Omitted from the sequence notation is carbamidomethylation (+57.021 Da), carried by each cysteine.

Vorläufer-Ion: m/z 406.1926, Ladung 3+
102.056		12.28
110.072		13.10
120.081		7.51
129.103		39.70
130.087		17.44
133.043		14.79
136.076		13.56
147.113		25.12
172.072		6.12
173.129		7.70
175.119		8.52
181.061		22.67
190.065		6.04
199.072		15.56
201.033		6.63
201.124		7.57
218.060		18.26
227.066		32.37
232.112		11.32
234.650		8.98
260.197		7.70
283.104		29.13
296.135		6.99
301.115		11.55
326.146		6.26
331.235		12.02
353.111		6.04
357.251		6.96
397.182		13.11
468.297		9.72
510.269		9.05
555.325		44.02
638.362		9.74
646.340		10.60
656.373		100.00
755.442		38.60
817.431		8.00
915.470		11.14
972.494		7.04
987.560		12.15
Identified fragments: [(147.11, "y1 +K"), (260.20, "y2 +L"), (331.24, "y3 +A"), (468.30, "y4 +H"), (234.65, "y4 2+"), (555.33, "y5 +S"), (656.37, "y6 +T"), (755.44, "y7 +V"), (915.47, "y8 +C"), (972.49, "y9 +G"), (129.10, "y1-H2O"), (130.09, "y1-NH3"), (638.36, "y6-H2O"), (227.07, "b2-H2O"), (102.06, "a1"), (173.13, "internal VT-CO"), (190.07, "internal GC-CO"), (201.12, "internal VT"), (218.06, "internal GC"), (296.14, "internal SHA"), (326.15, "internal TSH"), (397.18, "internal TSHA"), (110.07, "imm. H"), (133.04, "imm. C(cam)")]
ID: EDGCVTSHALK (prob. 0.99)
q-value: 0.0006
Observed mass: 1215.556 Da
Order not shown by the fragments: E1-D2

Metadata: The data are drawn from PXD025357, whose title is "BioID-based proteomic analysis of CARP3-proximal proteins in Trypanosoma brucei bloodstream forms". organism=Trypanosoma brucei. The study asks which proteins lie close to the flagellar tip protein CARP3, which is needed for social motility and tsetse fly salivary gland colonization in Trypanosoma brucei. Sample conditions: material: cells; time: bloodstream form. Peptides were generated by digestion with trypsin. Measured on Q Exactive. Fragment peaks have been charge-reduced to 1+ wherever their charge could be determined.